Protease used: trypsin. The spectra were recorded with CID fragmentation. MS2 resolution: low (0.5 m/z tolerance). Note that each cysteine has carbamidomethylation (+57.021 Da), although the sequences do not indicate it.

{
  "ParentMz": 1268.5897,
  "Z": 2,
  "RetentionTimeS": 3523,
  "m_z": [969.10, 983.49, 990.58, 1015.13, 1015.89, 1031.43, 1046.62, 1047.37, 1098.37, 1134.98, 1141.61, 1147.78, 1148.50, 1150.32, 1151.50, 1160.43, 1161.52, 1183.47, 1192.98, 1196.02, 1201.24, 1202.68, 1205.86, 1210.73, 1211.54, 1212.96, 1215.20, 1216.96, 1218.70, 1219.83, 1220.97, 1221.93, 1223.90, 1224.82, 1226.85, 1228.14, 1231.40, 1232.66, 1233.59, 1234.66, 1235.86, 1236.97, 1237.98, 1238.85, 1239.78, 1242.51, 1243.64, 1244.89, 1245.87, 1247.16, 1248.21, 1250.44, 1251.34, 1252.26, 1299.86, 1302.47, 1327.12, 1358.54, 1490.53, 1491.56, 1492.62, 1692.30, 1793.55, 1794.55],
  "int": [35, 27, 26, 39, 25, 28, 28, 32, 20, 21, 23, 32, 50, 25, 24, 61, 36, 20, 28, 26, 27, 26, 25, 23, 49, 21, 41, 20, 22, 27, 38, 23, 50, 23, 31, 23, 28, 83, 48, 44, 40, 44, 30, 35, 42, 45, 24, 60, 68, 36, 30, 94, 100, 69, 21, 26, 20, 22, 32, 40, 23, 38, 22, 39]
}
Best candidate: DNLTLWTSDNTDEAGDEIKEAAK (probable)
PTMs: none
Molecular formula: C106H166N28O44
Error: +1.4 ppm
Intensity explained: 8%
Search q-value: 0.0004
Neutral mass: 2535.165 Da
Annotation: y18²⁺ 990.58, y10 1031.43, y11 or b10 1160.43, b12-H2O or y13-H2O 1358.54, y14 1490.53, y17 1793.55